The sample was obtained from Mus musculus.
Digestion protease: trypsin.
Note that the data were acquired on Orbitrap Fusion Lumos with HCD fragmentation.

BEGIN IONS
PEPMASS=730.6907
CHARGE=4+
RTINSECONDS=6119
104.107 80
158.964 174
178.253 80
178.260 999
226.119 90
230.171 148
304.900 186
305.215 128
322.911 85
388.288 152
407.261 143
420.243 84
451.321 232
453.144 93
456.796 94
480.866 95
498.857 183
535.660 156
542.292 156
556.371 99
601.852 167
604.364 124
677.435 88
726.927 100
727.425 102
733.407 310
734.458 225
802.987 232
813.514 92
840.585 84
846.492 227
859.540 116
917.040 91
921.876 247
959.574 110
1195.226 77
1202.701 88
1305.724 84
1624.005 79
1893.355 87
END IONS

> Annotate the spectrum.
y_1 +K[+304.2071] = 451.321, y_3^2+ +IK[+304.2071] = 498.857, y_4^2+ +D = 556.371, y_6^2+ +LE = 677.435, y_7^2+ +N = 734.458, y_8^2+ +H = 802.987, y_8^3+ = 535.660, y_10^2+ +DI = 917.040, b_8 = 1202.701, b_8^2+ = 601.852, b_10^2+ +IH = 726.927, cleaved tag = 305.215, b_10^2+ isotope = 727.425

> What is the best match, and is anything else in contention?
DIAEIIK[+304.2071]DIHNLEDIK[+304.2071]K[+304.2071] 99%

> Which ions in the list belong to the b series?
b8 and b10.

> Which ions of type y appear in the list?
y1, y3, y4, y6, y7, y8 and y10.

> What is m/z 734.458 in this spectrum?
The peak at m/z 734.458 is assigned to y_7^2+, which represents the last 7 residues (NLEDIKK), charge 2+.

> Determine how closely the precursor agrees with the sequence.
theoretical_mz=730.6888; error=+2.5 ppm.